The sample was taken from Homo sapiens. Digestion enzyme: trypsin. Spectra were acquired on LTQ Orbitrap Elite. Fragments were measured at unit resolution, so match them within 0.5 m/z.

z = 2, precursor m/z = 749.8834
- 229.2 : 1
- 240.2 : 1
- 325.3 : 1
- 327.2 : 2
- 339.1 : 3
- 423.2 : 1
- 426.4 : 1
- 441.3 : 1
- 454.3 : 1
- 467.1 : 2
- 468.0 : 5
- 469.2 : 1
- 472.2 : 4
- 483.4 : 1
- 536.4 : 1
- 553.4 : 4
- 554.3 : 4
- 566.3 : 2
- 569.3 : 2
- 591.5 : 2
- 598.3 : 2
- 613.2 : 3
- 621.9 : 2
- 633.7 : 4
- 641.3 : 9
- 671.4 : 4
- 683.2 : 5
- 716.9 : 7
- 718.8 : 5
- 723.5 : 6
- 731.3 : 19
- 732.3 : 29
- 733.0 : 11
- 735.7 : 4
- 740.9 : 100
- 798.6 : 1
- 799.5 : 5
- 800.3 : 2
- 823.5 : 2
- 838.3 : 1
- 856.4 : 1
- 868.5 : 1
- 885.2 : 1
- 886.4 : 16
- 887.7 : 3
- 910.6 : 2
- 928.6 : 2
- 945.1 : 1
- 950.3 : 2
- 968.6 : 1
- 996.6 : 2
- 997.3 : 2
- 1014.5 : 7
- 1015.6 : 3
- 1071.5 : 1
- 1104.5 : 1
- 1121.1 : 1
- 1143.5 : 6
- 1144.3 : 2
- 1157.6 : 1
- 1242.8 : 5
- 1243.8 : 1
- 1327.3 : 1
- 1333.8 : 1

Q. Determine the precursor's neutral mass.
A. It comes to 1497.752 Da, via (m/z − 1.00728) × 2.

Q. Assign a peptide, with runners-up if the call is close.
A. QQVEQSSASQTGIK[Label:13C(6)15N(2)]
Estimated confidence: very high, 99%

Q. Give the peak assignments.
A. 554.3 (y5), 641.3 (y6), 799.5 (y8), 886.4 (y9), 1014.5 (y10), 1143.5 (y11), 621.9 (y12^2), 613.2 (b5), 339.1 (b3-17), 467.1 (b4-18), 468.0 (b4-17), 683.2 (b6-17), 740.9 (precursor-18^2), 469.2 (b4-17 isotope), 800.3 (y8 isotope), 1015.6 (y10 isotope), 1144.3 (y11 isotope)

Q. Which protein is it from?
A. Serine/threonine-protein kinase WNK1 (WNK1, Q9H4A3), residues 591 to 604.

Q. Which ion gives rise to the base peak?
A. That peak, m/z 740.9, is precursor-18^2: the whole peptide after loss of water.